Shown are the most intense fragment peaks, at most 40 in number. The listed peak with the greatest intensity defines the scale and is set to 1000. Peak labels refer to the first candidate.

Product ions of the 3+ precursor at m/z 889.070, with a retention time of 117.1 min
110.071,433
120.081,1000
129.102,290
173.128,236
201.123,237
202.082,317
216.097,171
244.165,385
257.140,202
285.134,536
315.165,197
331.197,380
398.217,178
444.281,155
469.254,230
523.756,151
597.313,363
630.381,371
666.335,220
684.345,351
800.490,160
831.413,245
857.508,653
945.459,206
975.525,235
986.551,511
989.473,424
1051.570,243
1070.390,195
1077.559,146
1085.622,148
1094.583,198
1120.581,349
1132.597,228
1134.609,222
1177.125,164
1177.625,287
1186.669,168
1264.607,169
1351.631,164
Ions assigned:
989.473,y8+
1264.607,y11+ +GFA
1351.631,y12+ +S
945.459,y18-H2O++
1070.390,b10-H2O+
202.082,GGS internal
315.165,GGSI internal
110.071,imm. H
120.081,imm. F
Best hit: QQEEENEGGSILSGFAPEFLEHAF
Confidence: toss-up
Neutral mass: 2664.188 Da

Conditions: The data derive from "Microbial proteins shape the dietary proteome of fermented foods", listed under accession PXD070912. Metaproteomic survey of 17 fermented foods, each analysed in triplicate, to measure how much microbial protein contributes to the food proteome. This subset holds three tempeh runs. Sample details: material: tempeh; extract: SDS lysate, S-Trap tryptic peptides. Proteolytic enzyme: trypsin. Setup: Orbitrap Exploris 480, HCD.